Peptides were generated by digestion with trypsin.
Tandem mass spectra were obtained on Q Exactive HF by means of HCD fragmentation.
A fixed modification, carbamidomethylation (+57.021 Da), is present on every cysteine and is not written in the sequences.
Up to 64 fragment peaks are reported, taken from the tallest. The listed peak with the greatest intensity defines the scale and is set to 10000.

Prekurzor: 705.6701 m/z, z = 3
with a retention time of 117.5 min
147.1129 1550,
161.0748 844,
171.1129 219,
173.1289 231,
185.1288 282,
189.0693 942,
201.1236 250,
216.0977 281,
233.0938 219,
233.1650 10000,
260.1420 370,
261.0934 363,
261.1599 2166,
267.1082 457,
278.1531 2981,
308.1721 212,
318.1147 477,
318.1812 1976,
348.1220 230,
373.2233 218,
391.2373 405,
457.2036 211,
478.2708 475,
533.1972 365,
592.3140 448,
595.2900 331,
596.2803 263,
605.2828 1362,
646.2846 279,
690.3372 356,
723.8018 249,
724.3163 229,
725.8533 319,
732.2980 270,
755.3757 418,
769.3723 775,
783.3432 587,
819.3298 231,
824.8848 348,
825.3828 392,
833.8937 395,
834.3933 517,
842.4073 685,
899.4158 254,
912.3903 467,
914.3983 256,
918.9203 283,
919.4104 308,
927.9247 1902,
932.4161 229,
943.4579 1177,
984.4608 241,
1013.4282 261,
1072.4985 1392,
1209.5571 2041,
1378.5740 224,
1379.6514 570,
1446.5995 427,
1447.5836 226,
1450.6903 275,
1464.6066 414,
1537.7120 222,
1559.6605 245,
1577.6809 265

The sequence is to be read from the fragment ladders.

Precursor m/z = 705.6701, charge = 3+, neutral mass = 2113.988 Da.

In the y series, reading runs from the C-terminus and begins at water plus a proton (19.018):
y1 147.1129: +128.0951 = K
y2 278.1531: +131.0402 = M
y3 391.2373: +113.0842 = L/I
y4 478.2708: +87.0335 = S
y5 592.3140: +114.0432 = N
y6 755.3757: +163.0617 = Y
y7 842.4073: +87.0316 = S
y8 943.4579: +101.0506 = T
y9 1072.4985: +129.0406 = E
y10 1209.5571: +137.0586 = H
y12 1379.6514: +170.0943 = a gap that may be A + V, or G + L/I (this step gives no order)
y13 1450.6903: +71.0389 = A
y14 1537.7120: +87.0217 = S
From the final y ion to the full peptide (MH+): 577.28 = an unresolved gap

b ladder as read from the N-terminus, with a proton (1.007) as the base:
b2 261.1599: +260.1526 = a gap that may be F + L/I (this step gives no order)
b3 318.1812: +57.0213 = G

Given the precursor mass, the b ion at 318.1812 and the y ion at 1537.7120 break bonds that are 260.11 apart: a gap that may be L/I + M(+15.99), or P + Y (this step gives no order)

From these steps alone: [gap 260.1526]G[gap 260.11]SA[gap 170.0943]HETSYNSLMK. Each L may be isoleucine.

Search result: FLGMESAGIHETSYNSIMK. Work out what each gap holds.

FL accounts for the 260.1526 gap (calc. 260.152).
ME accounts for the 260.11 gap (calc. 260.083).
GI accounts for the 170.0943 gap (calc. 170.106).
The whole peptide comes to 2113.981 Da, against 2113.988 measured.

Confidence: 99%
Peak identities:
y1 147.1129
y2 278.1531
y3 391.2373
y4 478.2708
y5 592.3140
y6 755.3757
y7 842.4073
y8 943.4579
y9 1072.4985
y10 1209.5571
y10^2 605.2828
y12 1379.6514
y12^2 690.3372
y13 1450.6903
y13^2 725.8533
y14 1537.7120
y14^2 769.3723
y15^2 833.8937
y16^2 899.4158
y17^2 927.9247
y18^2 984.4608
b2 261.1599
b3 318.1812
y2-H2O 260.1420
y7-NH3 825.3828
y10-H2O^2 596.2803
y15-H2O^2 824.8848
y17-H2O^2 918.9203
a2 233.1650
int. GM-CO 161.0748
int. LG 171.1129
int. SI-CO 173.1289
int. GM 189.0693
int. SI 201.1236
int. SAG 216.0977
int. HE 267.1082
int. GIH 308.1721
int. GME 318.1147
int. MES 348.1220
y15^2 13C 834.3933